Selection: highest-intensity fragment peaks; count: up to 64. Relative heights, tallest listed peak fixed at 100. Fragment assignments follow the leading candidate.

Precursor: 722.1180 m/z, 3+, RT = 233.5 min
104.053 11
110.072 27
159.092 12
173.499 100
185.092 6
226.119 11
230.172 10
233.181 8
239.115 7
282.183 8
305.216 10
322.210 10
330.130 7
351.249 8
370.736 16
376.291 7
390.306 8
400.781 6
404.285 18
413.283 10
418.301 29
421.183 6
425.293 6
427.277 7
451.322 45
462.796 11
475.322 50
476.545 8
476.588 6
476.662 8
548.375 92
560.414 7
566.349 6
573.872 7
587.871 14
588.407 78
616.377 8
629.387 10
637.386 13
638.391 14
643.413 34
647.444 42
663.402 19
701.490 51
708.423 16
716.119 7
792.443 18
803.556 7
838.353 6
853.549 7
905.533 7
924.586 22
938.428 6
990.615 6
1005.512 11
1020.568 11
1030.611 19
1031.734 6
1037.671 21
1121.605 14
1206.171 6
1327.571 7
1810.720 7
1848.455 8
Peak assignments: 451.322 (y1 +K[+304.2071]), 548.375 (y2 +P), 663.402 (y3 +D), 990.615 (y6 +TLL), 418.301 (b1 +[+304.2071]-L), 643.413 (b3 +PQ), 853.549 (b5 +PL), 924.586 (b6 +A), 1037.671 (b7 +I), 587.871 (b8(2+) +H), 638.391 (b9(2+) +T), 629.387 (b9-18(2+)), 390.306 (a1), 716.119 (precursor-18(3+)), 282.183 (internal-PLA), 110.072 (immonium H), 305.216 (intact tag)
Candidate sequences:
1) [+304.2071]-LPQPLAIHTLLDPK[+304.2071], 0.99
PTMs: a TMTpro tag on the N-terminus and a TMTpro tag on K14; Elemental formula: C89[13C]14H172N20[15N]4O25; Monoisotopic mass: 2163.3277 Da; Mass error: +2.1 ppm; Matched intensity: 34%; Taxon: Mus musculus; Neutral mass: 2163.332 Da; Residues whose order the peaks leave open: P2-Q3, P4-L5
Probable second peptide in the scan: [+304.2071]-VAILVDDMADTC[+57.0215]GTIC[+57.0215]HAADK[+304.2071]/4 at m/z 721.87, with 475.322 (b2), 566.349 (y2), 588.407 (b3), 637.386 (y3), 701.490 (b4), 708.423 (y4), 1005.512 (y6), 1030.611 (b7)

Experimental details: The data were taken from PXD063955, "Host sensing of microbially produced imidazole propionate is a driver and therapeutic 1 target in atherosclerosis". Species sampled: Mus musculus. The protein sample was treated with trypsin for digestion. Instrument: Orbitrap Fusion; fragmentation: HCD.